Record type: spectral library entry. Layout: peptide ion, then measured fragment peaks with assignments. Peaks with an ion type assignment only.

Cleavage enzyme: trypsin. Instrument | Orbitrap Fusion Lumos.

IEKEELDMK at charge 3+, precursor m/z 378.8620
102.055(7)[imm. E]  104.053(11)[imm. M]
129.102(100)[y1-18]  130.086(23)[y1-17]
147.113(44)[y1]  215.139(7)[a2]
225.123(2)[b2-18]  260.142(8)[y2-18]
278.153(73)[y2]  340.150(4)[internal ELD-18]
354.164(10)[internal EEL-18]  358.160(4)[internal ELD]
369.176(11)[internal EKE-18]  372.177(3)[internal EEL]
387.187(8)[internal EKE]  393.178(15)[y3]
446.729(2)[y7^2]  487.201(6)[internal EELD]
500.276(3)[b4]  506.263(9)[y4]
611.305(2)[b5-18]  617.295(6)[y5-18]
629.318(2)[b5]  635.304(9)[y5]
746.339(11)[y6-18]  764.349(28)[y6]
1003.479(4)[y8-18]
Conf.: 99%

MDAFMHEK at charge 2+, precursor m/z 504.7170
104.053(73)[imm. M]  110.071(28)[imm. H]
120.081(10)[imm. F]  129.102(6)[y1-18]
130.086(5)[y1-17]  147.113(7)[y1]
159.076(4)[internal DA-28]  187.071(3)[internal DA]
219.079(27)[a2]  239.113(4)[internal HE-28]
241.112(4)[internal MH-28]  247.074(57)[b2]
249.098(4)[internal HE-18]  258.144(14)[y2-18]
267.108(27)[internal HE]  269.105(17)[internal MH]
276.155(13)[y2]  318.111(22)[b3]
334.139(12)[internal DAF]  395.204(6)[y3-18]
398.149(14)[internal MHE]  413.214(64)[y3]
416.174(14)[internal FMH]  437.184(4)[a4]
439.195(3)[y7^2]  465.181(3)[b4]
487.209(12)[internal AFMH]  526.245(4)[y4-18]
544.255(40)[y4]  691.321(48)[y5]
744.345(4)[y6-18]  762.358(77)[y6]
859.373(5)[y7-18]  877.385(100)[y7]
Conf.: 99%